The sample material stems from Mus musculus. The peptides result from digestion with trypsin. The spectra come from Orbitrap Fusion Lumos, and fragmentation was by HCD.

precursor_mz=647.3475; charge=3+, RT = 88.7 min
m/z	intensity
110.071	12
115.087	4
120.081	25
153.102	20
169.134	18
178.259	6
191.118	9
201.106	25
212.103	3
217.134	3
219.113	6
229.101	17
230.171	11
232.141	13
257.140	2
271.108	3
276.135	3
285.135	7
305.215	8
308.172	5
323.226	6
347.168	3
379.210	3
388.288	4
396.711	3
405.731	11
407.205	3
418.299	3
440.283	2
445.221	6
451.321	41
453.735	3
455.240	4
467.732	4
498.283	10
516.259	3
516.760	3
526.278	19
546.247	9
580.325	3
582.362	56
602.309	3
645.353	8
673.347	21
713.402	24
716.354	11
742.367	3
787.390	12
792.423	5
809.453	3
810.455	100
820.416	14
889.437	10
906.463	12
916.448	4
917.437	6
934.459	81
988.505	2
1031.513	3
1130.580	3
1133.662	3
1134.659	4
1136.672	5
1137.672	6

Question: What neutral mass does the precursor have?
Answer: 1939.021 Da, obtained as 3 × (m/z − 1.00728).

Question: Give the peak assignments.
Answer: 110.071: imm(H), 120.081: imm(F), 191.118: a2, 201.106: internal PM-28, 212.103: internal NP, 219.113: b2, 229.101: internal PM, 257.140: internal HF-28, 276.135: b3, 285.135: internal HF, 305.215: intact tag, 308.172: internal GLH, 379.210: internal AGLH, 405.731: y4^2, 451.321: y1, 455.240: internal GLHF, 467.732: b8^2, 498.283: a5, 516.259: b9^2, 516.760: b9^2+i, 526.278: b5, 546.247: internal HFFN, 582.362: y2, 645.353: a6, 673.347: b6, 713.402: y3, 792.423: a7, 810.455: y4, 820.416: b7, 906.463: a8, 916.448: b8-18, 917.437: b8-17, 934.459: b8, 1031.513: b9, 1130.580: b10

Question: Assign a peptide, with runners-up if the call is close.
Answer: FAGLHFFNPVPMMK[TMTpro] - confident, 99%

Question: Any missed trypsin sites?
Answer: It has none.

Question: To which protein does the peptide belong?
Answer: Hydroxyacyl-coenzyme A dehydrogenase, mitochondrial (Hadh, Q61425), residues 166 to 179.

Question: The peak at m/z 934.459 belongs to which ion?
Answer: mz=934.459; ion=b8; description=the first 8 residues (FAGLHFFN), charge 1+